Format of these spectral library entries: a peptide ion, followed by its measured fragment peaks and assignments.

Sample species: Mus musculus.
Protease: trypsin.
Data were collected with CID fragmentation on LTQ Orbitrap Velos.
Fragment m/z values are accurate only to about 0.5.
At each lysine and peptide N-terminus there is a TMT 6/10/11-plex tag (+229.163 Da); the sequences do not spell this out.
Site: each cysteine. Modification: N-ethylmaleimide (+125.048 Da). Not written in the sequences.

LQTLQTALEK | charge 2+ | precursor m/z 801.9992
376.3	161	y1
471.3	80	b2
572.4	95	b3
608.0	161	?
664.6	175	?
685.5	101	b4
689.5	97	y4
700.1	294	?
720.4	81	?
744.0	119	?
767.8	183	?
771.9	111	?
772.9	103	?
780.0	999	?
780.9	255	?
790.5	90	y5
791.4	216	?
792.7	81	?
793.6	451	?
904.9	172	?
906.6	80	?
915.6	86	?
919.5	117	?
937.2	214	?
944.0	106	?
944.7	81	?
965.3	88	?
966.1	98	?
986.6	84	?
1007.4	95	?
1032.7	86	?
1133.6	118	?
1228.6	139	?
1261.7	127	?
1374.8	90	?
1445.7	84	?
1446.7	162	?
1447.8	109	?
1448.7	136	?
1449.8	138	?
Posterior probability: 0.99

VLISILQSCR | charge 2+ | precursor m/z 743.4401
329.3	333	b1
376.3	275	?
442.4	498	b2
489.4	288	?
545.9	313	?
555.3	318	b3
602.4	320	?
616.0	221	?
624.4	250	b4-H2O
642.4	421	b4
651.9	281	?
658.9	512	?
663.9	209	?
671.5	211	?
672.4	756	?
680.4	467	?
700.4	250	?
711.0	220	?
712.6	249	?
715.6	514	?
716.8	313	?
720.6	224	?
725.5	633	?
726.5	237	?
731.5	231	y5
734.5	607	parent-H2O^2
866.4	209	?
868.6	330	b6
869.6	295	?
878.0	989	?
931.4	736	y7
996.6	216	b7
1044.6	452	y8
1157.6	999	y9
1158.5	235	y9 iso1
1172.8	212	?
1328.6	237	?
1329.7	210	?
1330.7	211	?
1331.7	258	?
Posterior probability: 0.99

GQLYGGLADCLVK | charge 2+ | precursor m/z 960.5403
376.3	325	y1
415.2	231	b2
528.3	308	b3
663.4	166	a4
691.4	308	b4
805.4	253	b6
816.4	916	y4
817.5	251	y4 iso1
846.3	339	?
918.5	355	b7
928.3	329	?
929.2	199	?
931.3	444	y5
938.8	218	?
942.6	264	?
944.3	160	?
951.4	284	parent-H2O^2
972.5	322	b8-NH3
989.5	159	b8
1002.4	443	y6
1003.3	215	y6 iso1
1006.6	280	?
1013.1	211	?
1055.0	174	?
1063.6	179	?
1086.9	214	?
1104.6	999	b9
1105.5	277	b9 iso1
1106.4	212	?
1137.4	175	?
1172.7	170	y8
1174.6	320	?
1229.6	718	y9
1392.7	406	y10
1393.6	162	y10 iso1
1445.7	196	b11
1544.7	237	b12
1762.9	270	?
1764.8	337	?
1765.9	265	?
Posterior probability: 0.99

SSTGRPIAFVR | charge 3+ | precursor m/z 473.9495
175.1	94	y1
183.2	42	?
345.8	178	?
351.7	107	y6^2
359.7	999	b5^2
360.4	108	?
399.9	78	?
404.3	47	?
421.2	87	y3
450.8	51	?
454.2	111	?
458.3	83	y8^2
459.3	253	?
460.1	53	?
461.4	44	?
462.4	50	?
463.4	140	?
464.8	79	b7^2
468.1	213	parent-H2O^3
486.6	47	?
492.2	175	y4
500.4	152	b8^2
501.5	44	?
505.2	91	b3
559.8	109	?
560.8	220	?
562.3	118	b4
573.9	691	b9^2
579.3	120	?
595.9	73	?
598.4	42	?
609.4	284	?
623.4	616	b10^2
624.6	65	?
631.6	298	?
632.5	370	?
633.5	241	?
701.4	146	?
702.4	885	y6
703.4	133	y6 iso1
Posterior probability: 0.99